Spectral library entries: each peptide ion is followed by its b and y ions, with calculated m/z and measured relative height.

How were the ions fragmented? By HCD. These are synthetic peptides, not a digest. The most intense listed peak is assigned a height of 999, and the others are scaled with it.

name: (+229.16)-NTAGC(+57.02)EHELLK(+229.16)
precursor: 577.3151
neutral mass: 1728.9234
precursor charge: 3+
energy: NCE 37
245.184  20 (y2++)
344.213  60 (b1)
376.276  999 (y1)
434.776  140 (y5++)
445.261  100 (b2)
489.360  689 (y2)
500.229  709 (b7++)
516.298  140 (b3)
564.751  609 (b8++)
573.319  240 (b4)
602.444  769 (y3)
607.824  30 (y8++)
621.293  130 (b9++)
643.342  60 (y9++)
677.835  30 (b10++)
693.866  40 (y10++)
731.486  579 (y4)
733.350  330 (b5)
862.393  839 (b6)
868.545  90 (y5)
999.452  20 (b7)
1214.640  20 (y8)
//

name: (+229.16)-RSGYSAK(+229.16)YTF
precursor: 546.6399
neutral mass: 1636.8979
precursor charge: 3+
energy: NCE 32
166.086  538 (y1)
193.639  58 (b1++)
237.155  173 (b2++)
265.666  96 (b3++)
267.134  557 (y2)
347.198  96 (b4++)
390.714  250 (b5++)
426.232  115 (b6++)
604.861  999 (b7++)
686.393  596 (b8++)
693.388  154 (b4)
736.917  288 (b9++)
787.455  423 (y4)
851.457  192 (b6)
858.492  403 (y5)
945.524  269 (y6)
1165.609  154 (y8)
//

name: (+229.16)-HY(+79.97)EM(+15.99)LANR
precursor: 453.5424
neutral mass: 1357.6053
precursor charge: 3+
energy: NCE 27
175.119  150 (y1)
184.118  100 (b1++)
237.145  20 (y4++)
289.162  190 (y2)
305.633  220 (b2++)
310.663  40 (y5++)
360.199  839 (y3)
367.229  480 (b1)
370.154  999 (b3++)
443.672  959 (b4++)
473.283  639 (y4)
500.214  100 (b5++)
535.733  20 (b6++)
610.259  90 (b2)
620.318  160 (y5)
739.301  150 (b3)
749.361  50 (y6)
886.337  40 (b4)
992.391  20 (y7)
//

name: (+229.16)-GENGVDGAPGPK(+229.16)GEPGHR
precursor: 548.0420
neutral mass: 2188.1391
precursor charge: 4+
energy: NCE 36
175.119  90 (y1)
233.630  20 (y4++)
287.192  10 (b1)
312.178  40 (y2)
369.547  20 (y8+++)
416.234  60 (b2)
420.905  200 (y10+++)
466.252  240 (y4)
505.291  20 (y7++)
530.277  70 (b3)
553.817  140 (y8++)
582.328  160 (y9++)
587.299  579 (b4)
630.854  999 (y10++)
652.316  30 (y6)
666.373  20 (y11++)
686.367  80 (b5)
694.883  130 (y12++)
752.397  210 (y13++)
801.394  60 (b6)
858.415  230 (b7)
929.453  90 (b8)
//

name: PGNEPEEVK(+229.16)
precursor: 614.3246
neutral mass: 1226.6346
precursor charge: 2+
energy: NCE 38
155.081  150 (b2)
269.124  480 (b3)
376.276  480 (y1)
398.167  370 (b4)
415.745  180 (y5++)
475.344  260 (y2)
604.387  210 (y3)
733.429  140 (y4)
830.482  999 (y5)
959.525  40 (y6)
1130.589  50 (y8)
//

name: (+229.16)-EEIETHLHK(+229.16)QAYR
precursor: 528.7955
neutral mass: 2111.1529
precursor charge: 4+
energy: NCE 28
427.917  166 (y8+++)
461.600  666 (y9+++)
484.748  333 (b6++)
516.301  999 (y6++)
541.290  166 (b7++)
572.843  666 (y7++)
730.382  333 (b4)
//

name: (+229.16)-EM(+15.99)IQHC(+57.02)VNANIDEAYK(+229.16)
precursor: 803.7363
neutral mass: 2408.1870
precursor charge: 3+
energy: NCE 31
376.276  330 (y1)
442.729  210 (b5++)
522.744  579 (b6++)
539.339  410 (y2)
572.278  500 (b7++)
610.376  360 (y3)
619.332  60 (b3)
629.299  629 (b8++)
664.818  659 (b9++)
721.840  899 (b10++)
739.419  390 (y4)
747.391  330 (b4)
778.382  390 (b11++)
831.909  50 (y12++)
835.895  240 (b12++)
854.446  999 (y5)
884.450  150 (b5)
900.416  200 (b13++)
935.935  160 (b14++)
967.530  260 (y6)
1044.480  50 (b6)
1081.573  400 (y7)
1152.610  210 (y8)
1266.653  320 (y9)
1365.721  140 (y10)
1525.752  50 (y11)
//

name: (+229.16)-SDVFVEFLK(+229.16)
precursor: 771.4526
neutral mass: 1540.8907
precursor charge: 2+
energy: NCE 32
317.202  170 (b1)
376.276  609 (y1)
432.229  999 (b2)
489.360  270 (y2)
531.298  430 (b3)
636.428  390 (y3)
678.366  420 (b4)
765.471  340 (y4)
777.434  270 (b5)
864.539  220 (y5)
906.477  300 (b6)
1011.608  240 (y6)
1053.545  170 (b7)
1110.676  220 (y7)
1166.630  130 (b8)
1225.703  60 (y8)
//

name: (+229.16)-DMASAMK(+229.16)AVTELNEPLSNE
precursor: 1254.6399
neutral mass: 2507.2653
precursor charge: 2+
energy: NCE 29
262.103  30 (y2)
345.197  250 (b1)
349.135  140 (y3)
462.219  30 (y4)
476.238  70 (b2)
547.275  110 (b3)
559.272  979 (y5)
634.307  60 (b4)
682.378  170 (b9++)
688.315  70 (y6)
705.344  70 (b5)
732.901  100 (b10++)
797.423  310 (b11++)
802.358  40 (y7)
836.384  70 (b6)
853.965  230 (b12++)
910.986  320 (b13++)
915.442  40 (y8)
975.507  999 (b14++)
1024.034  170 (b15++)
1080.576  330 (b16++)
1124.092  100 (b17++)
1145.532  40 (y10)
1181.113  100 (b18++)
1193.642  130 (b7)
1264.679  140 (b8)
1363.748  150 (b9)
1464.796  60 (b10)
1593.838  100 (b11)
1706.922  60 (b12)
1820.965  60 (b13)
1950.008  70 (b14)
//

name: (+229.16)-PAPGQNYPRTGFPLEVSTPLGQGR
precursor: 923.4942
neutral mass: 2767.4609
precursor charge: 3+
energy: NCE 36
175.119  333 (y1)
232.140  80 (y2)
360.199  46 (y3)
398.260  609 (b2)
417.220  69 (y4)
605.830  92 (b9++)
627.357  241 (y6)
680.393  138 (b5)
684.865  80 (b11++)
728.405  115 (y7)
729.391  46 (y14++)
758.399  207 (b12++)
794.436  218 (b6)
815.437  218 (y8)
863.467  149 (b14++)
906.492  195 (y17++)
914.505  505 (y9)
927.989  471 (b15++)
957.499  287 (b7)
977.523  149 (b16++)
988.023  115 (y18++)
1021.039  184 (b17++)
1043.548  138 (y10)
1071.563  264 (b18++)
1156.632  103 (y11)
1186.111  999 (y22++)
1205.142  69 (b21++)
1221.630  172 (y23++)
1253.685  413 (y12)
1297.682  230 (b23++)
1457.775  92 (y14)
1558.822  69 (y15)
//

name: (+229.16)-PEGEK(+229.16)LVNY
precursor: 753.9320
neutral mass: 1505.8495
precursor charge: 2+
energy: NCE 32
182.081  20 (y1)
296.124  50 (y2)
327.223  20 (b1)
456.266  509 (b2)
500.297  519 (b5++)
513.287  110 (b3)
556.839  999 (b6++)
606.374  969 (b7++)
642.330  370 (b4)
663.395  769 (b8++)
865.534  230 (y5)
994.577  40 (y6)
999.588  90 (b5)
1051.599  250 (y7)
1112.672  70 (b6)
1180.641  80 (y8)
1211.740  20 (b7)
//

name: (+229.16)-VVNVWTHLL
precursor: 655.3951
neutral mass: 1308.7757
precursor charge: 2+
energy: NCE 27
245.186  30 (y2)
329.239  20 (b1)
382.245  160 (y3)
428.307  10 (b2)
483.293  60 (y4)
533.306  949 (b7++)
542.350  20 (b3)
589.848  999 (b8++)
641.418  80 (b4)
669.372  20 (y5)
827.498  110 (b5)
928.545  270 (b6)
1065.604  20 (b7)
//

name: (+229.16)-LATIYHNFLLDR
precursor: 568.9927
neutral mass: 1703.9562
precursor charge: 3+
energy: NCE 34
175.119  440 (y1)
290.146  50 (y2)
343.254  80 (b1)
403.230  140 (y3)
414.291  110 (b2)
457.746  490 (y7++)
464.776  350 (b6++)
515.339  619 (b3)
516.314  300 (y4)
521.798  500 (b7++)
539.277  130 (y8++)
595.332  190 (b8++)
628.423  999 (b4)
646.343  30 (y10++)
651.874  100 (b9++)
663.382  509 (y5)
765.930  80 (b11++)
777.425  979 (y6)
791.486  949 (b5)
914.484  330 (y7)
928.545  20 (b6)
1077.548  100 (y8)
//